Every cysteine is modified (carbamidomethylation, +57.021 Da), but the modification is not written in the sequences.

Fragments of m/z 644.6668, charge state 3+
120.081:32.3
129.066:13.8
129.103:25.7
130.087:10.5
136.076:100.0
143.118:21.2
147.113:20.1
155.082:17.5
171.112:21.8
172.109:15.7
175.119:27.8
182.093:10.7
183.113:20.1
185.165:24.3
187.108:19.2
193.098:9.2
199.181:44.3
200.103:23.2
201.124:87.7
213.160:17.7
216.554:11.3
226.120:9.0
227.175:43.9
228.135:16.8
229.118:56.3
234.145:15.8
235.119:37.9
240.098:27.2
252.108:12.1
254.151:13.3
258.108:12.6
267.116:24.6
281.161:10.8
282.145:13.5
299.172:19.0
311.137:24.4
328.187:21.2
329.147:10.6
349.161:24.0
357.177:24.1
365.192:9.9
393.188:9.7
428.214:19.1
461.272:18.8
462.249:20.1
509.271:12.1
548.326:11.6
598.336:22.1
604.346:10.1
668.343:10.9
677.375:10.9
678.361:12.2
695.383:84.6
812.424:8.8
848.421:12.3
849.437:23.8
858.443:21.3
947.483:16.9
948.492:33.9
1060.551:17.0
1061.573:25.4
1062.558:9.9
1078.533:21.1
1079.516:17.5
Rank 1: VEQAVLDVGYYPHNLSK
Est. probability: 0.99
Modified residues: none; Theoretical neutral mass: 1930.9789 Da; Precursor error: -0.2 ppm; Backbone bonds with an ion: 10 of 16; Protein: LacI-family transcriptional regulator (cytR, B4F174); Residues: 45-61; Neutral mass: 1930.979 Da; Residues whose order the peaks leave open: V1-E2, V5-V8, G9-Y10, N14-L15
Fragment annotation: {"129.103": "y1-H2O+", "130.087": "y1-NH3+", "136.076": "imm(Y)", "147.113": "y1+", "201.124": "a2+", "229.118": "b2+", "234.145": "y2+", "299.172": "internal-QAV", "311.137": "internal-EQA-H2O", "328.187": "internal-VLD", "329.147": "internal-EQA", "349.161": "internal-PHN", "357.177": "b3+", "365.192": "internal-HNL", "428.214": "b4+", "461.272": "y4+", "462.249": "internal-PHNL", "509.271": "b5-H2O+", "598.336": "y5+", "677.375": "y6-H2O+", "678.361": "y6-NH3+", "695.383": "y6+", "858.443": "y7+", "1078.533": "y9+"}

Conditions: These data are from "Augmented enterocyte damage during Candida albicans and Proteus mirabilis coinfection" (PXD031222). Organisms in this study: Candida albicans and Proteus mirabilis HI4320. Sample details: strain: HI4320; medium: KBM cell culture medium; treatment: none (unconditioned medium); time: 5 h. For digestion, trypsin was used. Tandem mass spectra were obtained on Q Exactive HF.